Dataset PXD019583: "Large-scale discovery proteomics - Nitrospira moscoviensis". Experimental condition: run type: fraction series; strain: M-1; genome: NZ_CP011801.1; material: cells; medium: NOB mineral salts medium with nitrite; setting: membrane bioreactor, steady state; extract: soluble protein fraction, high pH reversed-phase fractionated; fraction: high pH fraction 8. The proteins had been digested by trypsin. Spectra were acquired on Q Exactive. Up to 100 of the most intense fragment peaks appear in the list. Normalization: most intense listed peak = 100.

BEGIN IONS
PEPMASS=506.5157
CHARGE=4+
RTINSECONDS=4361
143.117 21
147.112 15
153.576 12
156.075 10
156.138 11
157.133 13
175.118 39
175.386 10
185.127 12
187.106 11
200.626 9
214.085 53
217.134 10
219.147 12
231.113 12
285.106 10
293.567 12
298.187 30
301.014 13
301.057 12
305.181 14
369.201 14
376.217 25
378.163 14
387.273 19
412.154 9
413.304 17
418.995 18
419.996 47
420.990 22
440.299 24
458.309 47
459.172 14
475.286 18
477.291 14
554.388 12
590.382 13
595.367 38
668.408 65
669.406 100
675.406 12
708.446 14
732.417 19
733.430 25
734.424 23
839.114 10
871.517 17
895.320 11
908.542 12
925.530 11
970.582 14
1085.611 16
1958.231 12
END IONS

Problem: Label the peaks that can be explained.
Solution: 175.12: y1, 387.27: y3, 458.31: y4, 595.37: y5, 298.19: y5 2+, 708.45: y6, 871.52: y7, 970.58: y8, 1085.61: y9, 231.11: b2-CH4SO, 378.16: internal DVY

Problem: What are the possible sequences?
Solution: FM[Oxidation]GDVPFKDVYIHALVR (prob. 0.99)
Likely co-fragmented peptide: RVIALDLGSLVAGTK [z=3] - 147.11: y1, 305.18: y3, 376.22: y4, 440.30: b4, 475.29: y5, 668.41: b6, 675.41: y7